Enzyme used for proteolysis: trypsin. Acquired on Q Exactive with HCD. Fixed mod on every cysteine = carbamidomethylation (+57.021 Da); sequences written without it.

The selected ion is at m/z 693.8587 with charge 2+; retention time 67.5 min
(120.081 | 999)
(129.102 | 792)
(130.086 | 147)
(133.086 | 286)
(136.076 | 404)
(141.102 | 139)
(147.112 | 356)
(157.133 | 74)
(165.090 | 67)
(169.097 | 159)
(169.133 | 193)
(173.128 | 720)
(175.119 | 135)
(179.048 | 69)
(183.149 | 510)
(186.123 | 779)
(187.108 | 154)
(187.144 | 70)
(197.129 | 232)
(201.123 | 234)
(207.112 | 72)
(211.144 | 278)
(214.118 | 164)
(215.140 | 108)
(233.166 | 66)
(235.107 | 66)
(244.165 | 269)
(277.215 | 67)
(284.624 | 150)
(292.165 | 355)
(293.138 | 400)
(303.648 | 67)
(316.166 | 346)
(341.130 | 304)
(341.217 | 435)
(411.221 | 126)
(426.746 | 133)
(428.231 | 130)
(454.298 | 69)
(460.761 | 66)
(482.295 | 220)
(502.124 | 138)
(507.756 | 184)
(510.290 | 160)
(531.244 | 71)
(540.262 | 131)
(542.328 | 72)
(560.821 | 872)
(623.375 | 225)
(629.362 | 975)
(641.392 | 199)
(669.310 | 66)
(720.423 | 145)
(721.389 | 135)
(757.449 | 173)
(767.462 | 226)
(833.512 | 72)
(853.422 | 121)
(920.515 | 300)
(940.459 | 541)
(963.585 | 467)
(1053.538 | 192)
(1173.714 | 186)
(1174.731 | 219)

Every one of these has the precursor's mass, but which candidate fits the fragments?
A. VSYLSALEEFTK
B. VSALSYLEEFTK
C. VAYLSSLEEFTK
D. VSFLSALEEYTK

Option D. Ion types: b and y; matched: 2 for A, 2 for B, 4 for C and 8 for D.

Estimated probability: 99%
Interpreted peaks:
m/z 120.081: imm F
m/z 129.102: y1-H2O
m/z 130.086: y1-NH3
m/z 136.076: imm Y
m/z 147.112: y1
m/z 169.097: b2-H2O
m/z 187.108: b2
m/z 316.166: b3-H2O
m/z 411.221: y3
m/z 540.262: y4
m/z 669.310: y5
m/z 853.422: y7
m/z 940.459: y8
m/z 1053.538: y9
Probable second peptide in the scan: NVPLPVIAELPPK, 2+, precursor 693.92. Ions: b2 214.118, y2 244.165, y3 341.217, y4 454.298, y7 767.462, y9 963.585, y11 1173.714